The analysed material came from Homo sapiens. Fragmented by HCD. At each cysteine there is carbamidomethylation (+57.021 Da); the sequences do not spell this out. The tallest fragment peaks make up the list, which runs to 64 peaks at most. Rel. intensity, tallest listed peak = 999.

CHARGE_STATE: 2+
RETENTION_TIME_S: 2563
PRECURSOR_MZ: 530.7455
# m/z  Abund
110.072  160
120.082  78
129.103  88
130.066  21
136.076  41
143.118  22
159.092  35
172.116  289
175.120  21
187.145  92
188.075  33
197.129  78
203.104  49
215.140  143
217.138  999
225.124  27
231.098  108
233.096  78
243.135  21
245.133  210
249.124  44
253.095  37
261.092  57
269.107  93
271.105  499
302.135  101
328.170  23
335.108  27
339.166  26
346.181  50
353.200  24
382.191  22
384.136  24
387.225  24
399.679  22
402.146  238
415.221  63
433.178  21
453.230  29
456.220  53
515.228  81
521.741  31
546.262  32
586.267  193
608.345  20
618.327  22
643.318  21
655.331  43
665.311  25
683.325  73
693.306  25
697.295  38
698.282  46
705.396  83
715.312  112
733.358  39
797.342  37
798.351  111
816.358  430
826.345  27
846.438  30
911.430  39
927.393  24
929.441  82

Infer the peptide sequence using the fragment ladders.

The precursor m/z of 530.7455 at charge 2+ translates to a neutral mass of 1059.476 Da.

y ions, from the C-terminus, starting at water plus a proton (19.018):
y2 271.105: +252.087 = maybe D + H; order not shown
y3 402.146: +131.041 = M
y4 515.228: +113.082 = L/I
y5 586.267: +71.039 = A
y6 715.312: +129.045 = E
y7 816.358: +101.046 = T
y8 929.441: +113.083 = L/I
Subtract the last y ion from the whole peptide (MH+): 131.04 = M

b ladder, starting at 1.007 for a proton, read from the N-terminus:
b2 245.133: +244.126 = maybe F + P, or L/I + M; order not shown
b3 346.181: +101.048 = T
b5 546.262: +200.081 = maybe A + E; order not shown

That gives MLTEALM<gap 252.087>; these steps do not settle the rest. Any L could be I.

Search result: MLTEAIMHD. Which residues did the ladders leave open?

The gap of 252.087 is HD, calculated 252.086.
The peptide's calculated mass is 1059.473 Da.

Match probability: 0.99
Marked peaks: {"a2": 217.138, "y2": 271.105, "y7": 816.358, "y3": 402.146, "b2": 245.133, "y5": 586.267, "Imm-H": 110.072, "internal LT": 215.140, "y6": 715.312, "y7-H2O": 798.351, "internal TE": 231.098, "internal TEA": 302.135, "internal MH": 269.107, "internal LT-CO": 187.145, "y8": 929.441, "y4": 515.228, "internal LT-H2O": 197.129, "internal LTEA": 415.221, "y8-H2O^2": 456.220, "b3": 346.181, "internal TE-CO": 203.104, "y8-H2O": 911.430, "y6-H2O": 697.295, "y2-H2O": 253.095, "b5": 546.262, "parent-H2O^2": 521.741, "internal AIMH": 453.230, "y3-H2O": 384.136, "b3-H2O": 328.170, "internal IMH": 382.191, "y7-H2O^2": 399.679}